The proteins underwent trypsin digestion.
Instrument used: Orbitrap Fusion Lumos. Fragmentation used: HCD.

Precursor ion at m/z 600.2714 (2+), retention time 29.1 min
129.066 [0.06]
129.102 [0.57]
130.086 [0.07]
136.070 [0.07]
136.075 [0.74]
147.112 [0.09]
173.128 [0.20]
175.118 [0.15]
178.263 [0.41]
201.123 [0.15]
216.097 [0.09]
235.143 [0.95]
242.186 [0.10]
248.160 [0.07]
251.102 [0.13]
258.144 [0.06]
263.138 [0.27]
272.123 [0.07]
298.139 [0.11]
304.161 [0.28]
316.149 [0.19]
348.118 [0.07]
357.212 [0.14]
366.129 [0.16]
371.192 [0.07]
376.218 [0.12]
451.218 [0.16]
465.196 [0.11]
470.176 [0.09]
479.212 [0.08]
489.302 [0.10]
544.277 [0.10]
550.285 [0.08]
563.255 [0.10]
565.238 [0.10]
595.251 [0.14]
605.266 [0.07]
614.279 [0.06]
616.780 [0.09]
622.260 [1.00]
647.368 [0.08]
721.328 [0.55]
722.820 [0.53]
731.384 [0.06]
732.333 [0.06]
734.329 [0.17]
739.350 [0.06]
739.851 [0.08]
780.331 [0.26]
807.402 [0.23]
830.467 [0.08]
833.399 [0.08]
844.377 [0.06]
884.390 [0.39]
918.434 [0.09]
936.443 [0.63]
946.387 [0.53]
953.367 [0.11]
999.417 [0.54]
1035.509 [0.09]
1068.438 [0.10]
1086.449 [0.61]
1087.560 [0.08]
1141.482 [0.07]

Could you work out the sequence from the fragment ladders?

Converting the precursor at m/z 600.2714 (2+) to neutral mass gives 1198.528 Da.

Series: y; read from: C-terminus; start: water plus a proton (19.018):
y1 175.118: +156.100 = R
y2 304.161: +129.043 = E
y4 565.238: +261.077 = a gap (could be C(+57.02) + T, or M(+15.99) + N, in either order)
y5 622.260: +57.022 = G
y6 721.328: +99.068 = V
y7 884.390: +163.062 = Y
y8 999.417: +115.027 = D
y9 1086.449: +87.032 = S
The last y ion falls 113.09 short of MH+, which corresponds to L/I

From the N-terminus, the b series, with one proton (1.007) as its origin:
b2 201.123: +200.116 = a gap (could be L/I + S, or T + V, in either order)
b3 316.149: +115.026 = D
b4 479.212: +163.063 = Y

Together the steps give LSDYVG[gap 261.077]ER, with each open stretch written as its mass. Each L may be isoleucine.

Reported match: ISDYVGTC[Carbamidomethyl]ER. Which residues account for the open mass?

261.077: TC[Carbamidomethyl], 261.078 by calculation
Calculated mass 1198.529 Da; observed 1198.528 Da.

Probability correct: 99%
Fragment assignments: immonium Y = 136.075; a2 = 173.128; y1 = 175.118; b2 = 201.123; internal-VGT = 258.144; b3-H2O = 298.139; y2 = 304.161; b3 = 316.149; internal-SDY-H2O = 348.118; internal-SDY = 366.129; a4 = 451.218; internal-SDYV = 465.196; b4 = 479.212; y4 = 565.238; y5 = 622.260; y6 = 721.328; y7 = 884.390; y8 = 999.417; y9-H2O = 1068.438; y9 = 1086.449